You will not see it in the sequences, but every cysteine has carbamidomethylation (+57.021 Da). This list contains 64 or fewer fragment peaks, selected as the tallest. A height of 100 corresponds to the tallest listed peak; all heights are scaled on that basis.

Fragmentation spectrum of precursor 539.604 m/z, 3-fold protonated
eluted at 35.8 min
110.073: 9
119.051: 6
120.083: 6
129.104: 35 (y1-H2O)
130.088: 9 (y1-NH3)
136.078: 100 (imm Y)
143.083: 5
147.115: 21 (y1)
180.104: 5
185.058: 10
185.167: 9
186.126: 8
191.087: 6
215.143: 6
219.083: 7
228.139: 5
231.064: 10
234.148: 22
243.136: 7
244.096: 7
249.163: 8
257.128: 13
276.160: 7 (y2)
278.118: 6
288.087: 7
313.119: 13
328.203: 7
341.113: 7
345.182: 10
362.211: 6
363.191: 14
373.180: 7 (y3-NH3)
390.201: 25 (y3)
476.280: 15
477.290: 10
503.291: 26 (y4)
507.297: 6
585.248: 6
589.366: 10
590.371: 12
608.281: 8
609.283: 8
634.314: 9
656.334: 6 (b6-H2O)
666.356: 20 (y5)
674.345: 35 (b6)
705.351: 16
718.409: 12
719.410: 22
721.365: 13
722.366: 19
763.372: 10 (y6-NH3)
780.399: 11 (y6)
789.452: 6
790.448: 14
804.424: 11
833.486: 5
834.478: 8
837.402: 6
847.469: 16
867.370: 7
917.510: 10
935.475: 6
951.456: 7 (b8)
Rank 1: KITESDYNYINEK - firm, 99%
PTMs: none | Elemental formula: C71H109N17O26 | Cleavages seen: 7 of 12 | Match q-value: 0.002 | Protein: Extracellular electron transfer flavoprotein PplA (pplA, A0AAW9K6Z1) | Location: 93-105 | Organism: Carnobacterium maltaromaticum | Specificity: one end was not made by the enzyme | Order taken from the database: K1-D6

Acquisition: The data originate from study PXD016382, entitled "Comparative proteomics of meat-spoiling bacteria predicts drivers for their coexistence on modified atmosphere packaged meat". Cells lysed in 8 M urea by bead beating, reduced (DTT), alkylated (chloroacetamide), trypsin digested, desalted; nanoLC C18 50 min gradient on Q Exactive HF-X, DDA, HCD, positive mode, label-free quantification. Experimental condition: material: bacterial cells; medium: meat simulation medium; time: exponential growth phase. The protease here was trypsin. These are HCD spectra acquired on Q Exactive HF-X.